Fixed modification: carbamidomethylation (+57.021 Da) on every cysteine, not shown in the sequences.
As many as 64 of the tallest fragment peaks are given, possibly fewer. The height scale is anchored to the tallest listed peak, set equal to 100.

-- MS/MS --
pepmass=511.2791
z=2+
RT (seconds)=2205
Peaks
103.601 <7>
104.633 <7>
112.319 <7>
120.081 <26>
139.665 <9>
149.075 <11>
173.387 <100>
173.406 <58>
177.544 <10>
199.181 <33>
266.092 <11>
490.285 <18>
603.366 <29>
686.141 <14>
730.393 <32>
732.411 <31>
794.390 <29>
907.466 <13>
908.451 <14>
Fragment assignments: 490.285 y4, 603.366 y5 +L, 732.411 y6 +E, 120.081 imm(F)
Best match: AAFELIMAR [90%]
Modified residues: none; Molecular formula: C46H76N12O12S; Monoisotopic mass: 1020.5426 Da; Precursor error: +1.0 ppm; Backbone bonds with an ion: 3 of 8; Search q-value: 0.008; From protein: Succinate-semialdehyde dehydrogenase [NADP(+)] GabD (gabD2, A0A0D8FTL2); Position in protein: 83-91; Measured neutral mass: 1020.544 Da; Order not shown by the fragments: A1-F3, I6-R9

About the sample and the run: organism=Ferrimicrobium acidiphilum DSM 19497. Sample details: run type: fraction series; strain: DSM 19497; material: cells; fraction: basic reverse phase fraction 04. Proteolysis was carried out with trypsin. For these measurements the instrument was Orbitrap Fusion and fragmentation was done by HCD.